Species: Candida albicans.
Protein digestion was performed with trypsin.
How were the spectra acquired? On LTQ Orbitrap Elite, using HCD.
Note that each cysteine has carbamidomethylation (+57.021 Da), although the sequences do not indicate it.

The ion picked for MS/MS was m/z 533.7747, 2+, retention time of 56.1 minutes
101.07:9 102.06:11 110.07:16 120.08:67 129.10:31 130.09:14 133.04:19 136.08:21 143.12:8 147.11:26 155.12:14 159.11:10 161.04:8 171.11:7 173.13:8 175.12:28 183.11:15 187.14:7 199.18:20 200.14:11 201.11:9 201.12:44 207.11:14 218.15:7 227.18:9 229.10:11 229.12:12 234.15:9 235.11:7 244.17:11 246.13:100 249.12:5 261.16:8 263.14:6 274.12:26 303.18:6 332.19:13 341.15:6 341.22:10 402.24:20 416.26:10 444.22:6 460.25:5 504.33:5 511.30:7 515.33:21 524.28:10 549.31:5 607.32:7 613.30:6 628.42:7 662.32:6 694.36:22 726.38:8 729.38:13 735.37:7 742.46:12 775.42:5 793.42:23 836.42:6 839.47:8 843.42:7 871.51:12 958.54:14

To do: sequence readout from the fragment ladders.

Precursor: m/z 533.7747; charge: 2+; neutral mass: 1065.535 Da.

y series, C-terminal residue first, counted from water plus a proton (19.018):
y1 147.11: +128.09 = K
y2 218.15: +71.04 = A
y3 332.19: +114.04 = N
y4 460.25: +128.06 = Q
y5 607.32: +147.07 = F
y6 694.36: +87.04 = S
y7 793.42: +99.06 = V
MH+ - last y ion: 273.12 = a gap, perhaps C(+57.02) + L/I, or S + W

The steps fix [273.12]VSFQNAK, where a mass stands for residues that they leave open.

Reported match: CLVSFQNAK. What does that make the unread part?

273.12: C[+57.0215]L, 273.115 by calculation
Its calculated mass is 1065.528 Da, and the precursor gives 1065.535.

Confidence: 0.99
Marked peaks: 101.07 = Q immonium, 120.08 = F immonium, 129.10 = y1-H2O, 130.09 = y1-NH3, 133.04 = a1, 147.11 = y1, 200.14 = y2-H2O, 201.12 = y2-NH3, 207.11 = int SF-CO, 218.15 = y2, 235.11 = int SF, 246.13 = a2, 274.12 = b2, 332.19 = y3, 460.25 = y4, 607.32 = y5, 694.36 = y6, 775.42 = y7-H2O, 793.42 = y7